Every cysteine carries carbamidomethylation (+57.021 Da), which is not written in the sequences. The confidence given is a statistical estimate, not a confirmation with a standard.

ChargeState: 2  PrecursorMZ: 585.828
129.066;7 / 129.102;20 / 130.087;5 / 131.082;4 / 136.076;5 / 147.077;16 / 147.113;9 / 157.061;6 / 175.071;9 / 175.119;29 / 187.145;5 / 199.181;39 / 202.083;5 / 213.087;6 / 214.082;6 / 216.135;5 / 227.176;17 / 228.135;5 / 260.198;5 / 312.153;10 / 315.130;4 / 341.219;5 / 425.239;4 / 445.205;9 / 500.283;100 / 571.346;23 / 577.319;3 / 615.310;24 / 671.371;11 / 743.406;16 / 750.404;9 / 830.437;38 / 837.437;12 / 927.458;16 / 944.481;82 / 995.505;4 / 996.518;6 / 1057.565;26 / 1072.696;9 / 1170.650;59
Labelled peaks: 175.119 y1, 199.181 a2, 202.083 int(NS), 213.087 int(DP), 216.135 int(SK), 227.176 b2, 228.135 int(LN), 341.219 b3, 445.205 int(NSKD), 500.283 y4, 577.319 p-NH3++, 615.310 y5, 671.371 b6, 743.406 y6, 830.437 y7, 927.458 y8-NH3, 944.481 y8, 1057.565 y9, 1170.650 p
Top candidate: LLNSKDPIDR, 99%
Calculated monoisotopic mass: 1169.6404 Da
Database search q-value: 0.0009
Organism: Homo sapiens
Precursor neutral mass: 1169.641 Da
Order not shown by the fragments: P7-D9

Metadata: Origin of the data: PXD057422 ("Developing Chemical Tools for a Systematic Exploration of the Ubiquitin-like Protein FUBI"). organism=Homo sapiens. Recorded for this sample: strain: HEK293T; material: cell lysate pulldown; extract: neutravidin affinity pulldown. Proteins were proteolysed with trypsin. Instrument | Orbitrap Exploris 480. The software merged each recognised isotope cluster into one peak at charge 1.